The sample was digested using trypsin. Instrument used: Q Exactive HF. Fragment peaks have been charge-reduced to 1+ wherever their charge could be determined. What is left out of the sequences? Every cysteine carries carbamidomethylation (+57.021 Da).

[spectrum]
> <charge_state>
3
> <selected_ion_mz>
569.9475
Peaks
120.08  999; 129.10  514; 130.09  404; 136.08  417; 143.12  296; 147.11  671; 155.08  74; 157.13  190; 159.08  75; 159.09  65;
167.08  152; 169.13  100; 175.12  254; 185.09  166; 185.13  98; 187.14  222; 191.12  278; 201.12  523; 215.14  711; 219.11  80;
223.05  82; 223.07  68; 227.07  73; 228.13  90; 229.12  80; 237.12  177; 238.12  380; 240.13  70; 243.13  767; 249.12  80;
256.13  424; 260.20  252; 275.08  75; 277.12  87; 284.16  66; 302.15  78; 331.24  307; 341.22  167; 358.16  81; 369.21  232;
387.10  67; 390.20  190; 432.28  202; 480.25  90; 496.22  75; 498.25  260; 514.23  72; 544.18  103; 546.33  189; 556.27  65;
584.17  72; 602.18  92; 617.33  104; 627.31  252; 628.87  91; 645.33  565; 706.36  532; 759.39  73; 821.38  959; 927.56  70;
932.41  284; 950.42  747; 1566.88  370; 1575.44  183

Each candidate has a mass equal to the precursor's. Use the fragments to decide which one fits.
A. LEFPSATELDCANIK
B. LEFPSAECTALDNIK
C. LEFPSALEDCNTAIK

Answer: C (LEFPSALEDCNTAIK). Series b and y, matched ions: 5 for A, 5 for B and 11 for C.

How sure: secure, 99%
Interpreted peaks: 120.08 F immonium | 129.10 y1-H2O | 130.09 y1-NH3 | 147.11 y1 | 157.13 internal AL-CO | 159.08 internal SA | 167.08 internal PS-H2O | 185.09 internal PS | 185.13 internal AL | 215.14 a2 | 238.12 internal PSA-H2O | 243.13 b2 | 249.12 internal EF-CO | 256.13 internal PSA | 260.20 y2 | 275.08 internal CN | 277.12 internal EF | 331.24 y3 | 358.16 internal LED | 369.21 internal PSAL | 390.20 b3 | 432.28 y4 | 498.25 internal PSALE | 546.33 y5 | 556.27 b5-H2O | 617.33 a6 | 627.31 b6-H2O | 645.33 b6 | 706.36 y6 | 821.38 y7 | 932.41 y8-H2O | 950.42 y8